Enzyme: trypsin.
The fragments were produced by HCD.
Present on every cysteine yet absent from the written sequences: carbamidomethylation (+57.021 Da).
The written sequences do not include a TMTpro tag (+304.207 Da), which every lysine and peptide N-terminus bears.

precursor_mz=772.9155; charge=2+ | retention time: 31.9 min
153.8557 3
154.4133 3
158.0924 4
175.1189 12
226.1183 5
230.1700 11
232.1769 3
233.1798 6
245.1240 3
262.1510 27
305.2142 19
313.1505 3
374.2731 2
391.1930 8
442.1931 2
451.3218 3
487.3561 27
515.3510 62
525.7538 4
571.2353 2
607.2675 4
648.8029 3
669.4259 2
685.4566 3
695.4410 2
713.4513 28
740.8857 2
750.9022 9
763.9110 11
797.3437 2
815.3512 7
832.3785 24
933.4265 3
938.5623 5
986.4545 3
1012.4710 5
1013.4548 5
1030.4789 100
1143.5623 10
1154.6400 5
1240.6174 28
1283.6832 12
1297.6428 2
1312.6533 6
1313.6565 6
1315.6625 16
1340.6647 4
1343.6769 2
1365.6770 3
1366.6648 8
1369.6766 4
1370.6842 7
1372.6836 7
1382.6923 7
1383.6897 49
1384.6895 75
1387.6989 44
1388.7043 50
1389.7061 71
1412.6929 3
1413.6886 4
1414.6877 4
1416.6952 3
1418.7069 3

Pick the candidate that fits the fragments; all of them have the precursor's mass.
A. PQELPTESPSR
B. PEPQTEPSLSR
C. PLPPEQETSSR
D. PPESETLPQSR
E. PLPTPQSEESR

E
Matched b and y ions per candidate: 4 for A, 4 for B, 7 for C, 4 for D and 13 for E.

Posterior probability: 99%
Identified fragments:
mz,ion
175.1189,y_1
262.1510,y_2
391.1930,y_3
607.2675,y_5
832.3785,y_7
933.4265,y_8
1030.4789,y_9
1143.5623,y_10
515.3510,b_2
713.4513,b_4
938.5623,b_6
1154.6400,b_8
1283.6832,b_9
158.0924,y_1-17
245.1240,y_2-17
815.3512,y_7-17
1012.4710,y_9-18
1013.4548,y_9-17
695.4410,b_4-18
374.2731,a_1
487.3561,a_2
685.4566,a_4
763.9110,p-18^2
226.1183,internal PQ
313.1505,internal PQS
442.1931,internal PQSE
571.2353,internal PQSEE
305.2142,tag ion